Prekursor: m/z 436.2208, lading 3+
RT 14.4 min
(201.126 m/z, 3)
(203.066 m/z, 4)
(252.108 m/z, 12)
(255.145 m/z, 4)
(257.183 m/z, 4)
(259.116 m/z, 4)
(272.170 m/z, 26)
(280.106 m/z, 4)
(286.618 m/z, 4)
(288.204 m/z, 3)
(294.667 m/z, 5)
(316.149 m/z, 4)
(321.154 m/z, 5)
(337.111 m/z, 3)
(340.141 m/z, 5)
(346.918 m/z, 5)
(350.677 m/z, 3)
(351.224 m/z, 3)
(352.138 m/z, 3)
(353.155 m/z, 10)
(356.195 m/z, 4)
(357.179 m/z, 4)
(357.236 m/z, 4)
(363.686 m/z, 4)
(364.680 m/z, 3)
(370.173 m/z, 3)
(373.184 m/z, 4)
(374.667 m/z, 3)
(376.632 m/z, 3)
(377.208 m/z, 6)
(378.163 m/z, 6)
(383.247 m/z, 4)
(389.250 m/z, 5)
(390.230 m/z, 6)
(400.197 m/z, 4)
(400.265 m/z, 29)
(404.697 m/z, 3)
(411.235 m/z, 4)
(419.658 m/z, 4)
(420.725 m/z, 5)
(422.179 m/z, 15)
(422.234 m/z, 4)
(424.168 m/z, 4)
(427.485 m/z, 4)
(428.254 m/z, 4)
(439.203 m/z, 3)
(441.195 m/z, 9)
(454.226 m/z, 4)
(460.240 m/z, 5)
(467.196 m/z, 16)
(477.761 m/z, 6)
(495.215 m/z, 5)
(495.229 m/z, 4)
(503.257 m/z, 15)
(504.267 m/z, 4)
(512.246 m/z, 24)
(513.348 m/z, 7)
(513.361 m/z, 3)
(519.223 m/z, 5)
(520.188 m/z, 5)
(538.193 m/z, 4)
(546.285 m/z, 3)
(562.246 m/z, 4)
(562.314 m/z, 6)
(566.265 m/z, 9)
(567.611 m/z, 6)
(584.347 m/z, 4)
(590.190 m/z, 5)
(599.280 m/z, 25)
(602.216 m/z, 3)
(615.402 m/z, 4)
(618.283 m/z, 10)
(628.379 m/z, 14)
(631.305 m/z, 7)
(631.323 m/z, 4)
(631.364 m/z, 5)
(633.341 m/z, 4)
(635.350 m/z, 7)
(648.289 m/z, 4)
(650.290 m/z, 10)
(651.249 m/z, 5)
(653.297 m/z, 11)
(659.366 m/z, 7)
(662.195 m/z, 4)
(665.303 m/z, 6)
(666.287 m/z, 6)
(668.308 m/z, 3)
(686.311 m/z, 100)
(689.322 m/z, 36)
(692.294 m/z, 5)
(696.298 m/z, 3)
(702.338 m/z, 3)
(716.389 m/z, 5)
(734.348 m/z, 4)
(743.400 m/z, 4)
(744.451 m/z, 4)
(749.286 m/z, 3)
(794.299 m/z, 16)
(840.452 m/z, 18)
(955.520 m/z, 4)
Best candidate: (+57.02)-SAHNPDDIKPR
P(correct): 0.50
Not ruled out: SAH(+57.02)NPDDIKPR [0.10]; something unlisted [0.40]
Neutral mass: 1305.641 Da
Peak identities, taking the likeliest candidate: 272.17 -> y2, 400.27 -> y3, 513.35 -> y4, 628.38 -> y5, 743.40 -> y6, 840.45 -> y7, 420.73 -> y7²⁺, 546.29 -> y9²⁺, 353.16 -> b3, 467.20 -> b4, 340.14 -> b6²⁺, 794.30 -> b7, 255.15 -> y2-NH3, 363.69 -> y6-NH3²⁺, 439.20 -> a4, 441.20 -> int(PDDI)

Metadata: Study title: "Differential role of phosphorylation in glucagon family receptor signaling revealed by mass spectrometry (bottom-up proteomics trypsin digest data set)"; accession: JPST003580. The sample was taken from Homo sapiens. Conditions of this sample: strain: FreeStyle 293-F; material: cells; treatment: biotinylated GCGR antagonist; dose: 1 µM; time: 10 min. Proteins were digested with trypsin.